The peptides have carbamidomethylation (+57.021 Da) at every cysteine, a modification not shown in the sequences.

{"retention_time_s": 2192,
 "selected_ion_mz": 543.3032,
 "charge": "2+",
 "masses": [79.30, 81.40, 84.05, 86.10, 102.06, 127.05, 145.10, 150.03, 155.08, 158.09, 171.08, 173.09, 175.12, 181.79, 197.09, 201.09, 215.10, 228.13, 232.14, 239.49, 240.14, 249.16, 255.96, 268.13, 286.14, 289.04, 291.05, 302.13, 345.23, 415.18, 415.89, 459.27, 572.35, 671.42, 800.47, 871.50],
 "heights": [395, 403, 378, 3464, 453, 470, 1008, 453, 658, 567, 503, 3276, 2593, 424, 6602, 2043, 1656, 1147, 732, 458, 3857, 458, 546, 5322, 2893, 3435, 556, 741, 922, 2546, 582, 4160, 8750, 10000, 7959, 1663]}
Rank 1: [+42.0106]-ATAEVLNIGR
How sure: almost certain, 99%
Mods: acetylation on the N-terminus
Calculated mass: 1084.5877 Da
Cleavages seen: 8 of 9
Precursor neutral mass: 1084.592 Da
Labelled peaks:
Imm-E-18 84.05
Imm-L/I 86.10
Imm-E 102.06
internal-TA-28 145.10
internal-TA-18 155.08
y1-17 158.09
internal-TA 173.09
y1 175.12
b2-18 197.09
internal-AE 201.09
b2 215.10
internal-LN 228.13
y2 232.14
b3-18 268.13
b3 286.14
internal-TAE 302.13
y3 345.23
b4 415.18
y4 459.27
y5 572.35
y6 671.42
y7 800.47
y8 871.50

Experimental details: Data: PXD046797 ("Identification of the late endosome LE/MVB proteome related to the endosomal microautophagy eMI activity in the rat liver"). The analysed material came from Rattus norvegicus. Recorded for this sample: material: liver subcellular fraction; extract: co-immunoprecipitation. Peptides were produced with trypsin as the protease.